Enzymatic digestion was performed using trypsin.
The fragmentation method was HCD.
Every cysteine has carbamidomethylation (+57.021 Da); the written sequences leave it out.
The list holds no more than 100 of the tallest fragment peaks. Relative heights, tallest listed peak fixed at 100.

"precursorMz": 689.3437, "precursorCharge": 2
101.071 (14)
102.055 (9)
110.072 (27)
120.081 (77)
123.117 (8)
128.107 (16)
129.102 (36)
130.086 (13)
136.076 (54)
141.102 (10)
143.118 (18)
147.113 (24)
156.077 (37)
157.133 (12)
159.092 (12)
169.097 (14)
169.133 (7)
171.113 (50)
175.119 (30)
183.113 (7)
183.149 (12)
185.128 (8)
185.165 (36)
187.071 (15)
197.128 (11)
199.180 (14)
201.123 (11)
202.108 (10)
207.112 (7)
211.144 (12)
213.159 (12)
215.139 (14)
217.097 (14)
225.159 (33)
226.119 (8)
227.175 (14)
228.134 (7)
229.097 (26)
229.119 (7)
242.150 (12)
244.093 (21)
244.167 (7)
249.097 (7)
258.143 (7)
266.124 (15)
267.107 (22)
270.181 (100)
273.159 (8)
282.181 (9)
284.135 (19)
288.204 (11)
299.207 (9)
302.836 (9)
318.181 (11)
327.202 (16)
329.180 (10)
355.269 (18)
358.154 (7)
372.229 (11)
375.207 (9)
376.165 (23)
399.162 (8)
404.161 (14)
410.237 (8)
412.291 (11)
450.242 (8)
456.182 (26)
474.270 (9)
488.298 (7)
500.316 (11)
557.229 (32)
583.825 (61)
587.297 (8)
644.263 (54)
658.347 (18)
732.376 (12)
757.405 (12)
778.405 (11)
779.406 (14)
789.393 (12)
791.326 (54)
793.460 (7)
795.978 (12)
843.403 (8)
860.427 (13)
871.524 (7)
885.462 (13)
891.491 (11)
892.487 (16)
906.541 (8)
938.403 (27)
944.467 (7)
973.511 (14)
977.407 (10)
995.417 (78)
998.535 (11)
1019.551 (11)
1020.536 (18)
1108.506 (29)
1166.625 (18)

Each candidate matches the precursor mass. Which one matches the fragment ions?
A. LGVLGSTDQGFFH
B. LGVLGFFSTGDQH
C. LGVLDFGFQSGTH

LGVLGFFSTGDQH, choice B. The b and y ions that match come to 6 for A, 12 for B and 5 for C.

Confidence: 99%
Identified fragments:
| m/z | ion |
|---|---|
| 101.071 | immonium Q |
| 110.072 | immonium H |
| 120.081 | immonium F |
| 143.118 | a2 |
| 156.077 | y1 |
| 171.113 | b2 |
| 266.124 | y2-H2O |
| 267.107 | y2-NH3 |
| 270.181 | b3 |
| 284.135 | y2 |
| 318.181 | int(LGF) |
| 327.202 | int(GVLG) |
| 399.162 | y3 |
| 456.182 | y4 |
| 557.229 | y5 |
| 644.263 | y6 |
| 791.326 | y7 |
| 938.403 | y8 |
| 977.407 | y9-H2O |
| 995.417 | y9 |
| 1108.506 | y10 |